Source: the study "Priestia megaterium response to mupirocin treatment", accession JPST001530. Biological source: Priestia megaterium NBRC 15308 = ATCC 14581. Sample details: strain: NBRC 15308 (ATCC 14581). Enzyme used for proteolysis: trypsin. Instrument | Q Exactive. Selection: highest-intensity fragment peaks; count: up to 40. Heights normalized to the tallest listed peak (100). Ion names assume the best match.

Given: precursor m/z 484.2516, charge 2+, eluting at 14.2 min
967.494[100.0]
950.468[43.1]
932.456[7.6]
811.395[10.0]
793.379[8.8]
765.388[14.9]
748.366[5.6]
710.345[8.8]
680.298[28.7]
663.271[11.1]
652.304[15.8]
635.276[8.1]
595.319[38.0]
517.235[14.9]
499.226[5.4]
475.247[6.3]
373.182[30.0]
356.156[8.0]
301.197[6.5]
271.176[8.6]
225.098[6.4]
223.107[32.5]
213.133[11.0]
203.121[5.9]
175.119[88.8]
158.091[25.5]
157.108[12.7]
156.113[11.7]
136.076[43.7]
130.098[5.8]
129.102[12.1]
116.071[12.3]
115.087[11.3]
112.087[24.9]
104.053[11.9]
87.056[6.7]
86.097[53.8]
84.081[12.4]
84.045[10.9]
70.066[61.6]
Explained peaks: 175.119 (y1) | 595.319 (y5) | 710.345 (y6) | 811.395 (y7) | 373.182 (b3) | 517.235 (b5) | 680.298 (b6) | 793.379 (b7) | 157.108 (y1-H2O) | 158.091 (y1-NH3) | 271.176 (y2-NH3) | 356.156 (b3-NH3) | 499.226 (b5-H2O) | 663.271 (b6-NH3) | 652.304 (a6) | 765.388 (a7) | 475.247 (parent-H2O++) | 967.494 (parent) | 86.097 (immonium L/I) | 112.087 (immonium R-NH3) | 136.076 (immonium Y)
Call: RTDGSYIR
Probability correct: 0.99
Alternative assignments: none
Modified residues: none
Share of listed intensity explained: 66%
Precursor neutral mass: 966.489 Da
Residues the ladder does not order: G4-S5